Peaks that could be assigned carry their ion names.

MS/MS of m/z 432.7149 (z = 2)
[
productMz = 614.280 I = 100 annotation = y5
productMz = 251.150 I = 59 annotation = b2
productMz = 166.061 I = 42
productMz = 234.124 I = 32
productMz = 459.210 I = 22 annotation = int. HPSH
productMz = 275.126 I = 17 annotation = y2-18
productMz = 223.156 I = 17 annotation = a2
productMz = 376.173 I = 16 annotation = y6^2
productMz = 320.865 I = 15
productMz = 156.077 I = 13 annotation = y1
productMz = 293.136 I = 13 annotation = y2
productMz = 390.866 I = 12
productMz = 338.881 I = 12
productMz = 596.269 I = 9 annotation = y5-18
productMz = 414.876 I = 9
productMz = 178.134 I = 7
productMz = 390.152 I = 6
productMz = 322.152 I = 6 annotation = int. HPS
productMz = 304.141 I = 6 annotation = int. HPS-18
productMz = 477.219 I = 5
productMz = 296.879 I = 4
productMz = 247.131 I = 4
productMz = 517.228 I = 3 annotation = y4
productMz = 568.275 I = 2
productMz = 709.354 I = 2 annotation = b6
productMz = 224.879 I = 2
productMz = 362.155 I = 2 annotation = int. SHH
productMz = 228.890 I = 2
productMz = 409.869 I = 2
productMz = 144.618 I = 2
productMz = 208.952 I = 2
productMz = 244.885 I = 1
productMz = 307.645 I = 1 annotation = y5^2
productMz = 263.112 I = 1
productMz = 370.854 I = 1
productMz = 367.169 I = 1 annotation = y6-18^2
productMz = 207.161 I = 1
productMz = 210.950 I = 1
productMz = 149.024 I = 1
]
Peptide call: IHPSHHH, 0.98
Modified residues: none | Elemental formula: C38H53N15O9 | Measured neutral mass: 863.415 Da | Specificity: one end was not made by the enzyme

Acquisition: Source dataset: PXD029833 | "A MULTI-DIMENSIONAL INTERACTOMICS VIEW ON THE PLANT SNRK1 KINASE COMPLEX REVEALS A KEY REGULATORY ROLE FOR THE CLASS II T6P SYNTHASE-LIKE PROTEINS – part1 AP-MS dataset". The biological source of the sample is Arabidopsis thaliana. Proteins were proteolysed with trypsin.